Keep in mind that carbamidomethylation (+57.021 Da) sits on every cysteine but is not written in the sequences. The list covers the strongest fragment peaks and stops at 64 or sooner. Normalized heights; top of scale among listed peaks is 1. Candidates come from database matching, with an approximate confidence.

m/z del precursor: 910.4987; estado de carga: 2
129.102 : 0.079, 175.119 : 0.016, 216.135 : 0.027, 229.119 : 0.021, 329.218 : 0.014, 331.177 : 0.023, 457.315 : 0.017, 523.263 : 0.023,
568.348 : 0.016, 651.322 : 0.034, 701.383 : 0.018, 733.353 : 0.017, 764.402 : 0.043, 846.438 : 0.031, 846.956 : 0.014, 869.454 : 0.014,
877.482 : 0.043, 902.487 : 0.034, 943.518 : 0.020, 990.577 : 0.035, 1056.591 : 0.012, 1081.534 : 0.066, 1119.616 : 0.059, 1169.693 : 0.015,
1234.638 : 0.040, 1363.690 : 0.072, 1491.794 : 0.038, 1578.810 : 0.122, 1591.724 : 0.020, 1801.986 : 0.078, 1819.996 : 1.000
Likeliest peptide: KLSKEDELLLQNFSR
Estimated confidence: high
Monoisotopic mass: 1818.9840 Da; Precursor mass error: -0.6 ppm; Share of listed intensity explained: 81%
Peak identities: 1819.996 -> parent | 1578.810 -> y13 | 1363.690 -> y11 | 1119.616 -> y9 | 877.482 -> y7 | 764.402 -> y6 | 1234.638 -> y10 | 1491.794 -> y12 | 990.577 -> y8 | 651.322 -> y5 | 846.438 -> y14(2+) | 523.263 -> y4 | 943.518 -> b8 | 701.383 -> b6 | 457.315 -> b4 | 568.348 -> b5-18 | 175.119 -> y1 | 1169.693 -> b10 | 329.218 -> b3 | 1056.591 -> b9

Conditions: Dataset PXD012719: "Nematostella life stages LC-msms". In terms of species, the sample is from Nematostella vectensis. Protease used: trypsin. The spectra were recorded on Q Exactive. Processing: isotope clusters collapsed and converted to charge 1; other peaks left as measured.